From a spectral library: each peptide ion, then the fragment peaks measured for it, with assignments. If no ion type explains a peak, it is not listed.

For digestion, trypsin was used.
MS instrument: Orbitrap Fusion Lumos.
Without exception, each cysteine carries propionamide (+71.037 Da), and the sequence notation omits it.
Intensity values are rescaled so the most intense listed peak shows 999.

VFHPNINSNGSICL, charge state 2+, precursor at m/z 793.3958
288.139[74][y2-H2O] 306.149[999][y2] 325.185[40][int. PNI] 384.205[206][b3]
419.231[36][y3] 540.765[37][b10++] 575.774[42][b11-NH3++] 595.298[48][b5]
680.390[45][a6] 708.386[146][b6] 822.427[142][b7] 891.439[43][b8-H2O]
909.451[59][b8] 1149.555[76][b11-H2O] 1150.531[258][b11-NH3] 1167.554[124][b11]
1262.637[79][b12-H2O] 1263.621[161][b12-NH3] 1280.627[74][b12]
Posterior probability: 0.99

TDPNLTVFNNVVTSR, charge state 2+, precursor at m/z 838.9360
212.103[643][int. PN] 325.188[374][int. PNL] 363.199[197][y3] 462.268[224][y4]
730.891[243][y13++] 789.419[188][y7] 936.490[999][y8] 1035.559[579][y9]
1136.603[984][y10]
Posterior probability: 0.99

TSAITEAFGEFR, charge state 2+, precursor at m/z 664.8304
120.081[157][immonium F] 161.092[109][a2] 171.077[229][b2-H2O] 175.119[96][y1]
189.088[108][b2] 231.097[80][int. TE] 242.114[569][b3-H2O] 260.125[228][b3]
322.189[130][y2] 508.252[166][y4] 655.319[320][y5] 726.357[342][y6]
855.394[330][y7] 956.445[999][y8] 1069.526[227][y9] 1140.564[166][y10]
Posterior probability: 0.99

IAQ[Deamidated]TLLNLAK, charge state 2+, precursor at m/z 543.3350
129.102[113][y1-H2O] 130.087[90][y1-NH3] 147.113[292][y1] 157.133[931][a2]
173.092[111][int. AQ[Deamidated]-CO] 185.128[973][b2] 201.087[86][int. AQ[Deamidated]] 218.151[115][y2]
302.136[92][int. AQ[Deamidated]T] 314.173[113][b3] 331.235[180][y3] 445.278[445][y4]
558.362[471][y5] 671.446[407][y6] 772.494[679][y7] 883.530[214][y8-H2O]
901.536[999][y8] 972.572[888][y9]
Posterior probability: 0.99

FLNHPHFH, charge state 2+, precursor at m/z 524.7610
120.081[595][immonium F] 156.077[999][y1] 207.125[29][int. HP-CO] 224.115[110][int. NH-CO]
228.135[27][int. LN] 233.166[639][a2] 235.120[380][int. HP] 252.110[149][int. NH]
261.161[204][b2] 285.136[180][y2-H2O] 303.146[456][y2] 337.663[72][y5++]
365.194[48][int. LNH] 375.204[78][b3] 382.189[142][int. PHF] 386.172[40][y6-NH3++]
394.685[178][y6++] 440.205[214][y3] 442.713[57][y7-NH3++] 451.226[125][y7++]
484.268[305][a4] 486.222[55][int. NHPH] 512.263[212][b4] 516.248[67][p-NH3++]
519.247[96][y4-H2O] 537.258[898][y4] 609.313[27][b5] 674.316[78][y5]
718.380[104][a6] 729.349[51][b6-NH3] 746.374[217][b6] 771.333[68][y6-NH3]
788.359[362][y6] 865.447[219][a7] 876.413[46][b7-NH3] 893.442[189][b7]
901.441[75][y7]
Posterior probability: 0.99

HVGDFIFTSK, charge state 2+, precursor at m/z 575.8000
120.081[193][immonium F] 129.103[141][y1-H2O] 130.086[93][y1-NH3] 147.113[150][y1]
209.140[999][a2] 216.135[83][y2-H2O] 234.146[275][y2] 237.135[590][b2]
320.124[112][int. GDF] 335.193[261][y3] 409.183[77][b4] 433.209[97][int. GDFI]
482.261[247][y4] 556.251[172][b5] 566.797[64][p-H2O++] 595.347[57][y5]
641.340[82][a6] 669.334[317][b6] 742.411[88][y6] 816.404[188][b7]
896.454[53][y8-H2O] 899.432[72][b8-H2O] 914.457[674][y8] 917.450[55][b8]
1013.526[308][y9]
Posterior probability: 0.99